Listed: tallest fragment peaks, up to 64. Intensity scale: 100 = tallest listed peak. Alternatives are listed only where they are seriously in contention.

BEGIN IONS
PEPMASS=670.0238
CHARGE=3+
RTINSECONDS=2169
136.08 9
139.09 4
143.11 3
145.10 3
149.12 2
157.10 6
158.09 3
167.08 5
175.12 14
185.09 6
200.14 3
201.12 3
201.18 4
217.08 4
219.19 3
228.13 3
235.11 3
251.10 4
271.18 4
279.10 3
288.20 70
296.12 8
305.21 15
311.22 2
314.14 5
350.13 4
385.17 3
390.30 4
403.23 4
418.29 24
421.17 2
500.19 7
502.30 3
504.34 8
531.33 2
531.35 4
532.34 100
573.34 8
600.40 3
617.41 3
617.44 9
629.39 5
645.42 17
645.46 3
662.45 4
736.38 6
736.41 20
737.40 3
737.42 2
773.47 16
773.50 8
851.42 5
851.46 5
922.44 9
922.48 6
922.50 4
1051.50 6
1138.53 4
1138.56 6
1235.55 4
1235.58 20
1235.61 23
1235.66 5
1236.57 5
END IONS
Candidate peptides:
1. (itraq8)-LNIQPSEADYAVDIR: 0.99
Monoisotopic mass: 2007.0580 Da | Error: -4.2 ppm | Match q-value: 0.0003 | Protein match: UDP-glucose glycoprotein glucosyltransferase 1 (UGGT1, A0ABI7YAP5) | Location: 440-454 | Taxon: Felis catus | Precursor neutral mass: 2007.050 Da | Order taken from the database: none
Annotation:
136.08 → imm. Y
158.09 → y1-NH3+
167.08 → int(PS-H2O)
175.12 → y1+
185.09 → int(PS)
200.14 → int(NI-CO)
228.13 → int(NI)
251.10 → int(DY-CO)
271.18 → y2-NH3+
279.10 → int(DY)
288.20 → y2+
305.21 → whole tag
385.17 → int(PSEA)
390.30 → a1+
403.23 → y3+
418.29 → b1+
421.17 → int(ADYA)
500.19 → int(PSEAD)
502.30 → y4+
504.34 → a2+
532.34 → b2+
573.34 → y5+
617.44 → a3+
645.42 → b3+
736.41 → y6+
773.47 → b4+
851.42 → y7+
922.48 → y8+
1051.50 → y9+
1138.53 → y10+
1235.58 → y11+

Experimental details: The origin of the sample is Felis catus. The proteins were cleaved with trypsin. Instrument for these spectra: TripleTOF 5600.